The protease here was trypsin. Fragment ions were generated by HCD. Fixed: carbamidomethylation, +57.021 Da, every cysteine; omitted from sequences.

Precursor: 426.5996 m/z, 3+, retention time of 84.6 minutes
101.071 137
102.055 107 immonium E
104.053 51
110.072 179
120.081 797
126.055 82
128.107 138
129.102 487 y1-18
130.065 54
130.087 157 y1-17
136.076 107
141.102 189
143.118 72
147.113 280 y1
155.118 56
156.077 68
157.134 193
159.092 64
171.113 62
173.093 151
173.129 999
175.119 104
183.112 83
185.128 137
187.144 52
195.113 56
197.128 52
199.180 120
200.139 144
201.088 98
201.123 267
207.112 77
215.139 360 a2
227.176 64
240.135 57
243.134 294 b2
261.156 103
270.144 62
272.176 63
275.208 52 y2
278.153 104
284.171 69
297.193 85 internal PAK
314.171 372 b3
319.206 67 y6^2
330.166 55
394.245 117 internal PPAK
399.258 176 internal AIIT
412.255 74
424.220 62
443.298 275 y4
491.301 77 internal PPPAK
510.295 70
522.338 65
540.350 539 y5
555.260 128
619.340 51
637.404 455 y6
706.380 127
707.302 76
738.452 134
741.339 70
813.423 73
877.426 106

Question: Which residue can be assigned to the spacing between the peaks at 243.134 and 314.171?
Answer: Difference 71.037, in line with alanine (A) (residue mass 71.037).

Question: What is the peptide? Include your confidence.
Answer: LEAIITPPPAKK, probability 0.99

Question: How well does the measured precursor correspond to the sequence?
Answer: Error in ppm: +1.2 (calculated m/z 426.5991).

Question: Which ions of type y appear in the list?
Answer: y1, y2, y4, y5 and y6.

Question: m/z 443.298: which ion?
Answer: m/z 443.298 represents y4, namely the last 4 residues (PAKK), charge 1+.